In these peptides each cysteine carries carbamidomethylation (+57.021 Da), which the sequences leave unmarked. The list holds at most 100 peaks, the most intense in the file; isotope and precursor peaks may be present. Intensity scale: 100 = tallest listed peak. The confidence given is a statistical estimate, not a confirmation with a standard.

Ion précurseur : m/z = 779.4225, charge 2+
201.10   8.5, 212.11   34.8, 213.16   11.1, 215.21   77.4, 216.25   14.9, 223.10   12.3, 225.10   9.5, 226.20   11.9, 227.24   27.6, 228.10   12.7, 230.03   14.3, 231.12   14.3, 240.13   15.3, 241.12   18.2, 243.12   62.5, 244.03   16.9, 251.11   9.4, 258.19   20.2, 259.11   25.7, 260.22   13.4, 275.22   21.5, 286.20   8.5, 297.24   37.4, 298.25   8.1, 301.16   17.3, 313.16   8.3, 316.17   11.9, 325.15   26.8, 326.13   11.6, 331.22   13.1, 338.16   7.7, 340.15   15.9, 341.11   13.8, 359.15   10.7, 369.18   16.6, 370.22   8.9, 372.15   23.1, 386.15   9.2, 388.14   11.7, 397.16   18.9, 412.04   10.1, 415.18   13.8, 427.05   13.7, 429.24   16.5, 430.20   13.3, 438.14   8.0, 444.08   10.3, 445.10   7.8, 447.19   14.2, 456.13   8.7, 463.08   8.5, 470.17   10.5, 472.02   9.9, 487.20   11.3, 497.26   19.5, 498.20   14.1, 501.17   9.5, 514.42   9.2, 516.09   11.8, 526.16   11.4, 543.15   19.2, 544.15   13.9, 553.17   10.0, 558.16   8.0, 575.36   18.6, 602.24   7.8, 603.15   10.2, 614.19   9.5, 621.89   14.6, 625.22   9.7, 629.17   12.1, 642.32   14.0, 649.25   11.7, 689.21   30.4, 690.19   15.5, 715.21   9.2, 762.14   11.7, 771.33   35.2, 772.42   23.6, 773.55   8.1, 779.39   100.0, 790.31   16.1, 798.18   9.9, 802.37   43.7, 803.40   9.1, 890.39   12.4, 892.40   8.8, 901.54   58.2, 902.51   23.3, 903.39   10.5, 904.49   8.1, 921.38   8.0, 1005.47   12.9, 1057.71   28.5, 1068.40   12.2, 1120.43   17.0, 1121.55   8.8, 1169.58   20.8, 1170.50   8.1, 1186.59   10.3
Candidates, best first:
1. IEEEGVVLSDQVLK, 99%
Chemical formula: C68H116N16O25
Monoisotopic mass: 1556.8298 Da
Intensity explained: 28%
From protein: Xanthine phosphoribosyltransferase (xpt, P42085)
Protein positions: 8-21
Species: Bacillus subtilis
Observed mass: 1556.830 Da
Ion assignments: 359.15 is y3, 487.20 is y4, 602.24 is y5, 689.21 is y6, 802.37 is y7, 901.54 is y8, 1057.71 is y10, 1186.59 is y11, 243.12 is b2, 372.15 is b3, 501.17 is b4, 558.16 is b5, 225.10 is b2-18, 215.21 is a2, 771.33 is precursor-17^2+, 690.19 is y6 iso1, 803.40 is y7 iso1, 902.51 is y8 iso1

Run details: Origin (species): Bacillus subtilis subsp. subtilis NCIB 3610 = ATCC 6051 = DSM 10. Experimental condition: strain: NCIB 3610; material: pellicle biofilm cells; time: 28 h. The proteins were cleaved with trypsin. Acquired with HCD fragmentation. MS2 resolution: low (0.5 m/z tolerance).